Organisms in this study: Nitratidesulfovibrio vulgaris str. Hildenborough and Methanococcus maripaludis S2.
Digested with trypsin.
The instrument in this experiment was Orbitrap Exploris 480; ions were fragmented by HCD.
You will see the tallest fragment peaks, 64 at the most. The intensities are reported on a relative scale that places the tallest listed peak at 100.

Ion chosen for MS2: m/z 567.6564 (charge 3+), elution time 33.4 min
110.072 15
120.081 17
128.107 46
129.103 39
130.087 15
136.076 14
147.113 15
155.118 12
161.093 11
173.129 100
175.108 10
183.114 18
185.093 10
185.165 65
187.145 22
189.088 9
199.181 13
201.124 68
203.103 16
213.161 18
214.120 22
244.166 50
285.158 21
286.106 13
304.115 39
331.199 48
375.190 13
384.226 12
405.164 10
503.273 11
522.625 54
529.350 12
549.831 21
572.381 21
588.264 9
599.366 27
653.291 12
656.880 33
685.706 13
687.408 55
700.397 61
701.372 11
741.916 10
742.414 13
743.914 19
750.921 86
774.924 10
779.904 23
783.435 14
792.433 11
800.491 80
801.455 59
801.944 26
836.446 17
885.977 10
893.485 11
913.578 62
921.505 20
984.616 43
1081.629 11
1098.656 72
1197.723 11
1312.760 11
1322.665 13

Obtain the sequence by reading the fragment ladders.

The uncharged mass of the precursor at m/z 567.6564 (3+) is 1699.947 Da.

y ladder (C-terminus first), start = water + proton (19.018):
y1 147.113: +128.095 = K
y2 244.166: +97.053 = P
y3 331.199: +87.033 = S
y5 572.381: +241.182 = maybe K + L/I; order not shown
y6 687.408: +115.027 = D
y7 800.491: +113.083 = L/I
y8 913.578: +113.087 = L/I
y9 984.616: +71.038 = A
y10 1098.656: +114.040 = N
y11 1197.723: +99.067 = V
y12 1312.760: +115.037 = D
Going from the last y ion to the whole peptide (MH+): 388.19 = an unassigned stretch

Reading, N- to C-terminus: [gap 388.19]DVNALLD[gap 241.182]SPK (unresolved stretches are given as masses). I and L are not distinguished.

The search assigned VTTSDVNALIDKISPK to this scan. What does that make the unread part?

VTTS accounts for the 388.19 gap (calc. 388.196).
KI accounts for the 241.182 gap (calc. 241.179).
The peptide's calculated mass is 1699.936 Da.

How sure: 99%
Fragment ions: 129.103: y1-H2O | 130.087: y1-NH3 | 147.113: y1 | 161.093: int(TS-CO) | 173.129: a2 | 175.108: int(TT-CO) | 183.114: b2-H2O | 185.093: int(SP) | 189.088: int(TS) | 201.124: b2 | 203.103: int(TT) | 214.120: int(VN) | 244.166: y2 | 285.158: int(VNA) | 286.106: int(TSD-H2O) | 304.115: int(TSD) | 331.199: y3 | 405.164: int(TTSD) | 549.831: y10²⁺ | 572.381: y5 | 599.366: y11²⁺ | 656.880: y12²⁺ | 687.408: y6 | 700.397: y13²⁺ | 741.916: y14-H2O²⁺ | 742.414: y14-NH3²⁺ | 750.921: y14²⁺ | 792.433: y15-H2O²⁺ | 800.491: y7 | 913.578: y8 | 984.616: y9 | 1081.629: y10-NH3 | 1098.656: y10 | 1197.723: y11 | 1312.760: y12